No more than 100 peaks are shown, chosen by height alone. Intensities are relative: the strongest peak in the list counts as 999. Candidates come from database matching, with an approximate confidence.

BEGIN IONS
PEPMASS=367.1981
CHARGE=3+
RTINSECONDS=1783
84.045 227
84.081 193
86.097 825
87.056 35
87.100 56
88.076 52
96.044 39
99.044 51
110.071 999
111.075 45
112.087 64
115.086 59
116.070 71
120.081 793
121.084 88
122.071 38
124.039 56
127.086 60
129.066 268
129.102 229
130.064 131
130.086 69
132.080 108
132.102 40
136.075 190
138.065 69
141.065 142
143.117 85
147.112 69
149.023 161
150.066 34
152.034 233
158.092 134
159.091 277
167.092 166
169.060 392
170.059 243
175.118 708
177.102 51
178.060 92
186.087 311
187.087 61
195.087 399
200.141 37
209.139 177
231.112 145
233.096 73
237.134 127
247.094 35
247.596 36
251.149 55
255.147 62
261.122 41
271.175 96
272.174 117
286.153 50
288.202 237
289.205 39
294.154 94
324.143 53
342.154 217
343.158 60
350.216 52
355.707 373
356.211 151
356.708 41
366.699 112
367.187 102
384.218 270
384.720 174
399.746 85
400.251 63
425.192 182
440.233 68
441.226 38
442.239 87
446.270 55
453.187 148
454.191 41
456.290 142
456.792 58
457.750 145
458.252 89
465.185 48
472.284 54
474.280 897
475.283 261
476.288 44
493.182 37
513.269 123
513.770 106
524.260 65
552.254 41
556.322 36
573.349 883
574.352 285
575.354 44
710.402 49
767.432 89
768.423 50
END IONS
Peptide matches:
  GQFGHVWLR: 99%
Modified residues: none
Formula: C52H74N16O11
Theoretical neutral mass: 1098.5723 Da
Precursor mass error: +0.2 ppm
Bond coverage: 7 of 8
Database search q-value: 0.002
Measured neutral mass: 1098.572 Da
Order taken from the database: G1-Q2
Assignments: 84.045 is immonium Q-NH3; 86.097 is immonium L/I; 87.100 is immonium L/I isotope; 110.071 is immonium H; 111.075 is immonium H isotope; 112.087 is immonium R-NH3; 120.081 is immonium F; 121.084 is immonium F isotope; 158.092 is a2; 159.091 is immonium W; 167.092 is internal-GH-CO; 169.060 is b2-NH3; 175.118 is y1; 186.087 is b2; 195.087 is internal-GH; 209.139 is internal-HV-CO; 237.134 is internal-HV; 271.175 is y2-NH3; 286.153 is internal-VW; 288.202 is y2; 289.205 is y2 isotope; 294.154 is internal-GHV; 342.154 is internal-FGH; 343.158 is internal-FGH isotope; 355.707 is y5²⁺; 356.211 is y5²⁺ isotope; 384.218 is y6²⁺; 384.720 is y6²⁺ isotope; 441.226 is internal-FGHV; 457.750 is y7²⁺; 458.252 is y7²⁺ isotope; 474.280 is y3; 475.283 is y3 isotope; 476.288 is y3 2nd isotope; 513.269 is y8-NH3²⁺; 513.770 is y8-NH3²⁺ isotope; 556.322 is y4-NH3; 573.349 is y4; 574.352 is y4 isotope; 575.354 is y4 2nd isotope; 710.402 is y5; 767.432 is y6

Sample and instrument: Recorded for this sample: organism: marine metagenome; material: seawater viral concentrate; extract: exoproteins 10 kDa to 0.2 µm, TCA/acetone precipitated. Proteolysis: trypsin. Fragment spectra were generated by HCD and measured on Q Exactive.